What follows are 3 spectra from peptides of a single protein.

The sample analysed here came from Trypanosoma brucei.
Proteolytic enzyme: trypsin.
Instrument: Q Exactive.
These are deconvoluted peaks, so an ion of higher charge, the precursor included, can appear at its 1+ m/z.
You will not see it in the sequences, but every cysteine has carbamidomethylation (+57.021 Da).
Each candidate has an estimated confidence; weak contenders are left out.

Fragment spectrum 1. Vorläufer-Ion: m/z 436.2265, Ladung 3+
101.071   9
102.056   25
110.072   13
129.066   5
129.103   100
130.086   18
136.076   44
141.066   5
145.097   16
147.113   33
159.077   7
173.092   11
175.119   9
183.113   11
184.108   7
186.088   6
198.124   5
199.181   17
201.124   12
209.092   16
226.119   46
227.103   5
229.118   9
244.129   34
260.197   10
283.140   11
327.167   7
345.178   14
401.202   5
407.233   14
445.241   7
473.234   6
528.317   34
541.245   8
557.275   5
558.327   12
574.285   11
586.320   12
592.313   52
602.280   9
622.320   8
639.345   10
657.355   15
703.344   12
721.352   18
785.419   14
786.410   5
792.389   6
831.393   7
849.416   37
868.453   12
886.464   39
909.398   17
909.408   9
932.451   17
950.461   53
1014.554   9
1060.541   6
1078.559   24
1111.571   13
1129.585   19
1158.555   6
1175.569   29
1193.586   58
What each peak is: 147.113 = y1, 260.197 = y2, 407.233 = y3, 592.313 = y5, 721.352 = y6, 792.389 = y7, 849.416 = y8, 950.461 = y9, 1078.559 = y10, 1193.586 = y11, 229.118 = b2, 586.320 = b6, 129.103 = y1-H2O, 130.086 = y1-NH3, 528.317 = y5-CH4SO, 657.355 = y6-CH4SO, 703.344 = y6-H2O, 785.419 = y8-CH4SO, 886.464 = y9-CH4SO, 932.451 = y9-H2O, 1014.554 = y10-CH4SO, 1060.541 = y10-H2O, 1129.585 = y11-CH4SO, 1175.569 = y11-H2O, 201.124 = a2, 558.327 = a6, 327.167 = internal-DKT-H2O, 345.178 = internal-DKT, 101.071 = Q immonium, 102.056 = E immonium
Proposed peptides:
1. LDKTGAEGQM[Oxidation]LK (0.99)

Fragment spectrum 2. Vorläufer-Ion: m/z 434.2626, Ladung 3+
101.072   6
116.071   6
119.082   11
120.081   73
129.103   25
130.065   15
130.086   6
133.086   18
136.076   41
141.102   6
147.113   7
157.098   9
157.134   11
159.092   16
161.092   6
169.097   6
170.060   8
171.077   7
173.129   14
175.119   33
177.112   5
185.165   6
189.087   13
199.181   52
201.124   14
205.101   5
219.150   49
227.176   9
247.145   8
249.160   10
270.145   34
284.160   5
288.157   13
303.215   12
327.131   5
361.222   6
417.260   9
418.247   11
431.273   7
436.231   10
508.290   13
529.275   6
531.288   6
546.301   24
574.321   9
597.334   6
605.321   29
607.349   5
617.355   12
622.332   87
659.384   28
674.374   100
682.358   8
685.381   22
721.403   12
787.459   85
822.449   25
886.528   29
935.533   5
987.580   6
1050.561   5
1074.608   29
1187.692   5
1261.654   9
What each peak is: 175.119 = y1, 303.215 = y2, 431.273 = y3, 617.355 = y4, 674.374 = y5, 787.459 = y6, 886.528 = y7, 987.580 = y8, 1074.608 = y9, 1187.692 = y10, 227.176 = b2, 199.181 = a2, 270.145 = internal-STV-H2O, 288.157 = internal-STV, 101.072 = Q immonium, 159.092 = W immonium
Proposed peptides:
1. IISTVIGWQKR (0.99)

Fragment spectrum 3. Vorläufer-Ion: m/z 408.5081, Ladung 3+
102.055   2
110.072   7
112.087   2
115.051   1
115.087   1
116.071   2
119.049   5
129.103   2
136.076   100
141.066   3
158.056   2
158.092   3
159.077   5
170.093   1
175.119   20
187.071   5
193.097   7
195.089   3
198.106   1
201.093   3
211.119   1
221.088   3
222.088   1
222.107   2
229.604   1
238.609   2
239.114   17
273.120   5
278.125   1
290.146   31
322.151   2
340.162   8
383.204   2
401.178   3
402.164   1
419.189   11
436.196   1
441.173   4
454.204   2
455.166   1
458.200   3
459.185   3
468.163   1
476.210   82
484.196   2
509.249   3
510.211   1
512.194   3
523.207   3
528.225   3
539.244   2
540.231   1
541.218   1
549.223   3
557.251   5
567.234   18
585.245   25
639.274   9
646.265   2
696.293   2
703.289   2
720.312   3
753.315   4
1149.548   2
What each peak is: 175.119 = y1, 290.146 = y2, 419.189 = y3, 476.210 = y4, 238.609 = y4++, 639.274 = y5, 696.293 = y6, 753.315 = y7, 239.114 = b2, 340.162 = b3, 528.225 = b5, 585.245 = b6, 158.092 = y1-NH3, 273.120 = y2-NH3, 401.178 = y3-H2O, 402.164 = y3-NH3, 201.093 = y3-H2O++, 458.200 = y4-H2O, 459.185 = y4-NH3, 229.604 = y4-H2O++, 484.196 = y9-H2O++, 322.151 = b3-H2O, 510.211 = b5-H2O, 567.234 = b6-H2O, 211.119 = a2, 557.251 = a6, 115.051 = internal-GG, 159.077 = internal-GE-CO, 187.071 = internal-GE, 102.055 = E immonium, 110.072 = H immonium, 112.087 = R-NH3 immonium, 136.076 = Y immonium
Proposed peptides:
1. THTMGGYGEDR (0.99)

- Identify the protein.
  Kinesin-like protein (Tb10.61.1750, Q388B7).

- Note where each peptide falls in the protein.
  IISTVIGWQKR (107-117), THTMGGYGEDR (577-587), LDKTGAEGQMLK (724-735).

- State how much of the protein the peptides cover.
  34 of 820 residues, which is 4%.